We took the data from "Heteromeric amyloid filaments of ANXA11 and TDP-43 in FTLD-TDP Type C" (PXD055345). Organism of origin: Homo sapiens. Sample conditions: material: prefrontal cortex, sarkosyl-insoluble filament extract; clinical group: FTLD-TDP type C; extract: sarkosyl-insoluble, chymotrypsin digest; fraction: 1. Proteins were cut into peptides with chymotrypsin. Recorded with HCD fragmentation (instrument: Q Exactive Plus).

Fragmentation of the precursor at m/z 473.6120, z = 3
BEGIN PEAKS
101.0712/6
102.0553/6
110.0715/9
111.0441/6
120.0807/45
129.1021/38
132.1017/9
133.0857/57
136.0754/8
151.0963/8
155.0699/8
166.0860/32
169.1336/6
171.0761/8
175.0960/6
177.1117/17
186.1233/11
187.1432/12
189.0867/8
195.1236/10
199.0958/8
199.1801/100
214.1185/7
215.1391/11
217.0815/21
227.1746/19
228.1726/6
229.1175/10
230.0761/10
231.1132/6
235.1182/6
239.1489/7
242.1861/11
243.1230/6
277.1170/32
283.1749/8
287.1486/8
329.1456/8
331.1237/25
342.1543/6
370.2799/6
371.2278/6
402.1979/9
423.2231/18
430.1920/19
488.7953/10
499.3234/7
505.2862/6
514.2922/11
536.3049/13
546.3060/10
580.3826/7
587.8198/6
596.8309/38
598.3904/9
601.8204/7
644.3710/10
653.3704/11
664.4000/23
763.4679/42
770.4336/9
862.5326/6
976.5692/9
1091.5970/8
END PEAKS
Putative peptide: LLTDNVVKLKEF
Conf.: 99%
Mods: none
Molecular formula: C66H111N15O19
Mass error: -2.7 ppm
Share of listed intensity explained: 65%
Bond coverage: 10 of 11
Source protein: Pentatricopeptide repeat-containing protein 2, mitochondrial (PTCD2, Q8WV60)
Order not shown by the fragments: K10-E11
Fragment assignments: 199.1801 (a_2), 120.0807 (imm. F), 763.4679 (y_6), 596.8309 (y_10(2+)), 166.0860 (y_1), 277.1170 (y_2-H2O), 331.1237 (TDN internal), 664.4000 (y_5), 217.0815 (TD internal), 430.1920 (TDNV internal), 227.1746 (b_2), 423.2231 (y_3), 536.3049 (y_4), 187.1432 (LT-CO internal), 186.1233 (NV-CO internal), 653.3704 (y_11(2+)), 242.1861 (KL internal), 215.1391 (LT internal), 230.0761 (DN internal), 546.3060 (y_9(2+)), 644.3710 (y_11-H2O(2+)), 488.7953 (y_8(2+)), 976.5692 (y_8), 1091.5970 (y_9), 189.0867 (TD-CO internal), 329.1456 (DNV internal), 499.3234 (KLKE internal), 214.1185 (NV internal), 371.2278 (LKE internal), 862.5326 (y_7), 102.0553 (imm. E), 370.2799 (KLK internal), 587.8198 (y_10-H2O(2+))